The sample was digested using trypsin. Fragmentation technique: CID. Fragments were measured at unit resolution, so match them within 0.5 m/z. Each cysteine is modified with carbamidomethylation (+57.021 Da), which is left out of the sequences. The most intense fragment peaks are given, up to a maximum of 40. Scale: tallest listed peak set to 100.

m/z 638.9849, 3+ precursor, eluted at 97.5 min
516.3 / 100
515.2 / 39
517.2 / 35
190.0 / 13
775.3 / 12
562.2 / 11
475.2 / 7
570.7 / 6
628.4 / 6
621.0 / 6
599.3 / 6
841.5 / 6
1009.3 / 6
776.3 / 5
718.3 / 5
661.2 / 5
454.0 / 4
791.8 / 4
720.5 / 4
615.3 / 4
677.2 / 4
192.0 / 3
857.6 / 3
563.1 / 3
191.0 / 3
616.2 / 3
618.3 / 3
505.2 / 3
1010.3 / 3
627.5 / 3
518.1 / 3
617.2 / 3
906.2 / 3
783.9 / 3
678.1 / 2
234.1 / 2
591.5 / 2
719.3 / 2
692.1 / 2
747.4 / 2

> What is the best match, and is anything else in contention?
1) SNFWVDFLMGGVSAAVSK [99%]

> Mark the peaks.
234.1  y2+
475.2  y5+
562.2  y6+
661.2  y7+
718.3  y8+
775.3  y9+
783.9  y15++
857.6  y16++
1009.3  b8+
570.7  b9++
599.3  b10++
677.2  b12++
791.8  b15++
563.1  y6+ isotope
719.3  y8+ isotope
776.3  y9+ isotope
1010.3  b8+ isotope

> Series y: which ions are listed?
y2, y5, y6, y7, y8, y9, y15 and y16.

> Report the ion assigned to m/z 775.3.
That's y9+ at m/z 775.3, in other words the last 9 residues (GGVSAAVSK), charge 1+.